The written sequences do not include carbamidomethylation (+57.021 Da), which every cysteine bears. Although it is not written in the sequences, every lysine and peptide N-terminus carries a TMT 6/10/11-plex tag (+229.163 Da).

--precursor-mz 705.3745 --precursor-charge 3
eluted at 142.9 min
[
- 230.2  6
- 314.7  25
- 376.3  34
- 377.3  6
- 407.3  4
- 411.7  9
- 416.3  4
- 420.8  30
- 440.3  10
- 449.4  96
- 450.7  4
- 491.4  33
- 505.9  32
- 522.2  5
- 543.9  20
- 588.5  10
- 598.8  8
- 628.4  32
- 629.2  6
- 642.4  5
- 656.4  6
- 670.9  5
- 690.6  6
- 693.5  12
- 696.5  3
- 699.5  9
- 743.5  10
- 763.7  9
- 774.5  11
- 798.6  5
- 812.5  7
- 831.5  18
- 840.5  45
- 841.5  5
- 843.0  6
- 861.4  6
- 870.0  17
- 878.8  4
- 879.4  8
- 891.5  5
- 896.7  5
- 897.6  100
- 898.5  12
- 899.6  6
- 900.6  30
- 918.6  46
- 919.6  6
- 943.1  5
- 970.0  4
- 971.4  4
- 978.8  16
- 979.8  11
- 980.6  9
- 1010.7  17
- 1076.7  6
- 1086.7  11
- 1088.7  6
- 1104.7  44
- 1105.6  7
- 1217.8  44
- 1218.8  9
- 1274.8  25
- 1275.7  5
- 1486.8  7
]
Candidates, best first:
* SLGTWGSWIGPDHDK: near certain, 99%
Modified residues: only the fixed ones | Chemical formula: C91[13C]8H146N22[15N]2O27 | Share of listed intensity explained: 84% | Bond coverage: 12 of 14 | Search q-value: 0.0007 | Species: Homo sapiens | Neutral mass: 2113.102 Da | Termini: one end was not made by the enzyme
Fragment matches: 376.3 (y1); 491.4 (y2); 628.4 (y3); 314.7 (y3(2+)); 743.5 (y4); 840.5 (y5); 420.8 (y5(2+)); 897.6 (y6); 449.4 (y6(2+)); 1010.7 (y7); 505.9 (y7(2+)); 598.8 (y8(2+)); 642.4 (y9(2+)); 670.9 (y10(2+)); 843.0 (y13(2+)); 588.5 (b4); 774.5 (b5); 831.5 (b6); 918.6 (b7); 1104.7 (b8); 1217.8 (b9); 1274.8 (b10); 1486.8 (b12); 812.5 (b13(2+)); 870.0 (b14(2+)); 879.4 (y6-H2O); 900.6 (b7-H2O); 450.7 (b7-H2O(2+)); 1086.7 (b8-H2O); 543.9 (b8-H2O(2+)); 699.5 (parent-H2O(3+)); 377.3 (y1 iso1); 629.2 (y3 iso1); 841.5 (y5 iso1); 898.5 (y6 iso1); 919.6 (b7 iso1); 1105.6 (b8 iso1); 1218.8 (b9 iso1); 1275.7 (b10 iso1)

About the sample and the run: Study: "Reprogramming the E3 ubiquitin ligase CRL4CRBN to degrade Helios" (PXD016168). The analysed material came from Homo sapiens. Conditions of this sample: run type: fraction series; strain: Jurkat; material: cells; health: T-cell acute lymphoblastic leukemia cell line; time: 4 hours; tmt channels: vehicle (DMSO) x3, ALV1 1 µM, ALV2 1 µM; fraction: 14. The sample was digested using trypsin. Precursors were fragmented using CID; instrument: Orbitrap Fusion Lumos. Fragment masses are of low resolution, good to about 0.5 m/z.